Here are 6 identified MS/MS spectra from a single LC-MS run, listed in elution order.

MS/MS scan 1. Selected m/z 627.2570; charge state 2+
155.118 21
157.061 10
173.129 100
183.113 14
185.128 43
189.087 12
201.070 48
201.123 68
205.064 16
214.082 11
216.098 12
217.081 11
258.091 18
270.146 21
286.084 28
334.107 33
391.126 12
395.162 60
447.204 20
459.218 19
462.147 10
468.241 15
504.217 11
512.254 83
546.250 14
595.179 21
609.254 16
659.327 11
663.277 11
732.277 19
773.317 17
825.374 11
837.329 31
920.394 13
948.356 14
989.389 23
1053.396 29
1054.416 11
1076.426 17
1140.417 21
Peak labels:
ion	m/z
y2+ +C[+125.0477]S	334.107
y3+ +G	391.126
y5+ +GM[+15.9949]	595.179
y6+ +K[+114.0429]	837.329
y8+ +SE	1053.396
y9+ +S	1140.417
b2+ +LS	201.123
b5+ +SEK[+114.0429]	659.327
y6-CH4SO+	773.317
y7-H2O+	948.356
y8-CH4SO+	989.389
y9-CH4SO+	1076.426
b2-H2O+	183.113
b3-H2O+	270.146
a2+	173.129
int K[+114.0429]GM[+15.9949]	447.204
int SEK[+114.0429]	459.218
int SSEK[+114.0429]	546.250
Peptide call: LSSEK[+114.0429]GM[+15.9949]GC[+125.0477]S
Posterior probability: 90%
Next best: none close
Taxon: Homo sapiens

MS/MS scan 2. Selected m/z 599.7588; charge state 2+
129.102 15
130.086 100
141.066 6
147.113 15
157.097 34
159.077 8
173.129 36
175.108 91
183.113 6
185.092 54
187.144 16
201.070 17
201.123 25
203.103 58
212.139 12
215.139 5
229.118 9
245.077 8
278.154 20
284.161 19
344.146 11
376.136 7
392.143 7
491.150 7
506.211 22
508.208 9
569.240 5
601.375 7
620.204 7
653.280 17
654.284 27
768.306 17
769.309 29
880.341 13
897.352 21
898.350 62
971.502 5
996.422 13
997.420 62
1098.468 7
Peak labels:
ion	m/z
y1+ +K	147.113
y2+ +M	278.154
y3+ +C[+125.0477]	506.211
y4+ +F	653.280
y5+ +D	768.306
y6+ +E	897.352
y7+ +V	996.422
b2+ +TT	203.103
y1-H2O+	129.102
y1-NH3+	130.086
b2-H2O+	185.092
b3-H2O+	284.161
a2+	175.108
int TV-CO	173.129
int TV-H2O	183.113
int TV	201.123
int VE	229.118
int ED	245.077
int VED	344.146
int FC[+125.0477]	376.136
int EDF	392.143
int EDFC[+125.0477]	620.204
Peptide call: TTVEDFC[+125.0477]MK
Posterior probability: 90%
Next best: none close
Taxon: Homo sapiens

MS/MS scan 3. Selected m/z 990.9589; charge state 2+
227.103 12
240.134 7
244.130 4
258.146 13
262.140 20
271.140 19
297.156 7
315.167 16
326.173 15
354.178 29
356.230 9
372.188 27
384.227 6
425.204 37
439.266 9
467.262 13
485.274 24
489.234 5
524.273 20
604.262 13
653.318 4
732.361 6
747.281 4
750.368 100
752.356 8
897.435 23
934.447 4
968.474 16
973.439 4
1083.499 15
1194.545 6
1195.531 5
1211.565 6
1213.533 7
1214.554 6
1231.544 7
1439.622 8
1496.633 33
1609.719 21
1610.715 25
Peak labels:
ion	m/z
y2+ +DK	262.140
y3+ +Y	425.204
y4+ +V	524.273
y5+ +E	653.318
y6+ +P	750.368
y7+ +F	897.435
y8+ +A	968.474
y9+ +D	1083.499
y10+ +Q	1211.565
y11+ +C[+125.0477]	1439.622
y12+ +G	1496.633
y13+ +L	1609.719
b2+ +EK[+114.0429]	372.188
b3+ +L	485.274
b9+	1231.544
y2-H2O+	244.130
y6-H2O+	732.361
y10-NH3+	1194.545
b2-H2O+	354.178
b3-H2O+	467.262
b9-H2O+	1213.533
int PE	227.103
int PEV	326.173
int K[+114.0429]L	356.230
int PEVY	489.234
int PEVYD	604.262
y13+ isotope	1610.715
Peptide call: EK[+114.0429]LGC[+125.0477]QDAFPEVYDK
Posterior probability: 90%
Next best: none close
Taxon: Homo sapiens

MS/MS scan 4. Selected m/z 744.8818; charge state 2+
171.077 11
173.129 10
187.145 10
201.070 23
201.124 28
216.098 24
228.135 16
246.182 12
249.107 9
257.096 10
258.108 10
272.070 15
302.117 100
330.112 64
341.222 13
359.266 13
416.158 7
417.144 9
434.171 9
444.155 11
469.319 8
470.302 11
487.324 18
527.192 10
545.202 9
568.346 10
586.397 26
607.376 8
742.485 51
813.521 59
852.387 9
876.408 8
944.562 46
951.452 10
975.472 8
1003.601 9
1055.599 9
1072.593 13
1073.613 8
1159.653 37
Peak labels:
ion	m/z
y2+ +VK	246.182
y3+ +L	359.266
y4+ +Q	487.324
y5+ +V	586.397
y7+ +GV	742.485
y8+ +A	813.521
y9+ +M	944.562
y11+ +SQ	1159.653
b2+ +TC[+125.0477]	330.112
b3+ +S	417.144
b4+ +Q	545.202
y4-NH3+	470.302
y10-NH3+	1055.599
b4-H2O+	527.192
a2+	302.117
int SQ	216.098
int VQ	228.135
int VQL	341.222
int C[+125.0477]SQ	444.155
Peptide call: TC[+125.0477]SQMAGVVQLVK
Posterior probability: 90%
Next best: none close
Taxon: Homo sapiens

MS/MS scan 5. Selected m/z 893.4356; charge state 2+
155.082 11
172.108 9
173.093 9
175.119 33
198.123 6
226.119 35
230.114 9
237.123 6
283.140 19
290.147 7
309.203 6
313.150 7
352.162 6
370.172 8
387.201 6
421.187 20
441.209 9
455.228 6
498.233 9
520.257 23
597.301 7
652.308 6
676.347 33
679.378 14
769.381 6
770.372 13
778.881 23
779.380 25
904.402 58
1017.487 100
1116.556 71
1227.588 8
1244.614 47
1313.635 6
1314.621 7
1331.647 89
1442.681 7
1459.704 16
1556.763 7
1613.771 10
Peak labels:
ion	m/z
y1+ +R	175.119
y2+ +D	290.147
y3+ +M	421.187
y4+ +V	520.257
y6+ +GV	676.347
y7+ +C[+125.0477]	904.402
y8+ +L	1017.487
y9+ +V	1116.556
y10+ +Q	1244.614
y11+ +S	1331.647
y12+ +Q	1459.704
y13+ +P	1556.763
y13++	778.881
y14+ +G	1613.771
b2+ +TA	173.093
b3+ +G	230.114
b5+ +PQ	455.228
b8+ +SQV	769.381
y10-NH3+	1227.588
y11-H2O+	1313.635
y11-NH3+	1314.621
y12-NH3+	1442.681
y13-NH3++	770.372
b2-H2O+	155.082
b7-H2O+	652.308
int PQ-CO	198.123
int PQ	226.119
int GPQ	283.140
int PQS	313.150
int GPQS	370.172
int PQSQ	441.209
y13++ isotope	779.380
Peptide call: TAGPQSQVLC[+125.0477]GVVMDR
Posterior probability: 90%
Next best: none close
Taxon: Homo sapiens

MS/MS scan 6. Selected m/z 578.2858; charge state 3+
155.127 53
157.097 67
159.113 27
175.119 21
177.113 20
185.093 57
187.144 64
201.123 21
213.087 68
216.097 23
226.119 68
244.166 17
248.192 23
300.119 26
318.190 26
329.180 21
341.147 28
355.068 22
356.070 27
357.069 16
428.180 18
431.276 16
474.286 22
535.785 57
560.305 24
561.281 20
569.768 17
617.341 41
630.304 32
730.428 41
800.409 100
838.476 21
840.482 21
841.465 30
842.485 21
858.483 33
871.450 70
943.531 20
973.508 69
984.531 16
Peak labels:
ion	m/z
y1+ +R	175.119
y4+ +NC[+125.0477]L	630.304
y6+ +GL	800.409
y7+ +A	871.450
y8+ +I	984.531
a2+	159.113
Peptide call: SVM[+15.9949]DATQIAGLNC[+125.0477]LR
Posterior probability: 90%
Next best: none close
Taxon: Homo sapiens

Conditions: Species sampled: Homo sapiens. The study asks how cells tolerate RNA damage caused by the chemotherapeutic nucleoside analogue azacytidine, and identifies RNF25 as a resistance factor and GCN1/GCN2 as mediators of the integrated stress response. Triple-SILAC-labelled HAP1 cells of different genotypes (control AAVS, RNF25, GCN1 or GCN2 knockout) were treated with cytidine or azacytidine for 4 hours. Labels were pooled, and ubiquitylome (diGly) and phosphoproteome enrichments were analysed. Conditions of this sample: strain: HAP1; material: cells; dose: 5 µM; time: 4 hours; extract: diGly (ubiquitin remnant) peptide enrichment. Enzyme used for proteolysis: trypsin. Note that the data were acquired on Q Exactive Plus with HCD fragmentation.